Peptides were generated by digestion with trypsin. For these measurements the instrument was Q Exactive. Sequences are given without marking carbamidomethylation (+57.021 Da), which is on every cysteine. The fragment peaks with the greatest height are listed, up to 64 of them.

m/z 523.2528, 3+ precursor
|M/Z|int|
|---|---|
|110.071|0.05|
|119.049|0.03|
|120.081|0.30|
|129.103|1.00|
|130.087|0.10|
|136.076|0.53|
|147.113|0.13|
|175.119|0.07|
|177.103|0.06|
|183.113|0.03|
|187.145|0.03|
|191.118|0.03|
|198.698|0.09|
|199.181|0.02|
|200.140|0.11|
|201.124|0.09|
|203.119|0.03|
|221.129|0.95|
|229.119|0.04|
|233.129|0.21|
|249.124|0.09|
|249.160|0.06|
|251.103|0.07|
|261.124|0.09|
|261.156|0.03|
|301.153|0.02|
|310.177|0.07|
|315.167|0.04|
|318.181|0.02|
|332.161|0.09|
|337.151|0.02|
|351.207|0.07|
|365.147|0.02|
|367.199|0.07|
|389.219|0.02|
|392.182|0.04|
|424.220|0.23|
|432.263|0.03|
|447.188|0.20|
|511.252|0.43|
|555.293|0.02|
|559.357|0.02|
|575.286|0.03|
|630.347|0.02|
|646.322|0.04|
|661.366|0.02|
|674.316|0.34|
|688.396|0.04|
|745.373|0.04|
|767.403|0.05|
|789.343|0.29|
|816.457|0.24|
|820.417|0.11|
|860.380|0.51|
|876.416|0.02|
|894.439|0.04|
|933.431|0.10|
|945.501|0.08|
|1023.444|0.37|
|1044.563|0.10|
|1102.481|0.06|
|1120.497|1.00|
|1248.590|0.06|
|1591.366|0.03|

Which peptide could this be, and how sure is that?
TFAKPYADYSGGYK
Estimated probability: 99%

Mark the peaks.
F immonium (120.081); y1-H2O+ (129.103); y1-NH3+ (130.087); Y immonium (136.076); y1+ (147.113); AK internal (200.140); a2+ (221.129); PY-CO internal (233.129); b2+ (249.124); YS internal (251.103); PY internal (261.124); y2+ (310.177); PYA internal (332.161); YSGG internal (365.147); y3+ (367.199); KPY internal (389.219); y4+ (424.220); PYAD internal (447.188); y5+ (511.252); y6+ (674.316); y7+ (789.343); y8+ (860.380); b8+ (894.439); y9+ (1023.444); y10-H2O+ (1102.481); y10+ (1120.497); y11+ (1248.590)

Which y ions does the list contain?
y1, y2, y3, y4, y5, y6, y7, y8, y9, y10 and y11.

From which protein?
Uncharacterized protein (FUT82_05430, A0A0B7GX56, Treponema phagedenis), residues 146 to 159.